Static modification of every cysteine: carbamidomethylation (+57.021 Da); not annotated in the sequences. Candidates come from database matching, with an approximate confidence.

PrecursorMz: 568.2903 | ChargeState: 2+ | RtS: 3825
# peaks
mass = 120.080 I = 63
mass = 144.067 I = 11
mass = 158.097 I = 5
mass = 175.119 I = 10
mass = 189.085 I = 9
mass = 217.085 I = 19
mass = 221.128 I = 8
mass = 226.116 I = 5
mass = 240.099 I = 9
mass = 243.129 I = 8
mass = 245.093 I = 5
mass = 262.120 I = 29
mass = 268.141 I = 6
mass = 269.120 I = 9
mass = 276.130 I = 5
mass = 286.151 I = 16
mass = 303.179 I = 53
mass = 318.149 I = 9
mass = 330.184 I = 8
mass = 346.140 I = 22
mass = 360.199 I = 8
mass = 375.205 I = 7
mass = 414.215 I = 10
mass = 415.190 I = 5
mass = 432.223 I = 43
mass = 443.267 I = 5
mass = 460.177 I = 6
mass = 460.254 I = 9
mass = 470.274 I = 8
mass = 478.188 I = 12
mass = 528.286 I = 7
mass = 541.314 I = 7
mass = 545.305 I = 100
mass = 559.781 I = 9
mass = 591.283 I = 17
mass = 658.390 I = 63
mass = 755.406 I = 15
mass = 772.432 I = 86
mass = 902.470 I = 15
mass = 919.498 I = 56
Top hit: DTFNLLEQR
Chance of being right: 0.99
PTMs: none
Formula: C49H78N14O17
Precursor error: -0.8 ppm
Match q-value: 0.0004
Residues whose order the peaks leave open: D1-T2
Peaks accounted for:
mz,ion
175.12,y1
303.18,y2
432.22,y3
545.31,y4
658.39,y5
772.43,y6
919.50,y7
460.25,y7++
217.09,b2
478.19,b4
591.28,b5
286.15,y2-NH3
414.22,y3-H2O
415.19,y3-NH3
528.29,y4-NH3
755.41,y6-NH3
902.47,y7-NH3
346.14,b3-H2O
460.18,b4-H2O
189.09,a2
559.78,precursor-NH3++
262.12,internal FN
375.21,internal FNL
120.08,imm(F)

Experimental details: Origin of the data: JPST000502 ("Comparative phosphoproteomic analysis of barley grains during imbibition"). Experimental condition: organism: Hordeum vulgare; strain: Golden Promise; material: embryo; extract: phosphopeptide enrichment (HAMMOC, titania). Cleavage enzyme: trypsin. The instrument used was TripleTOF 5600.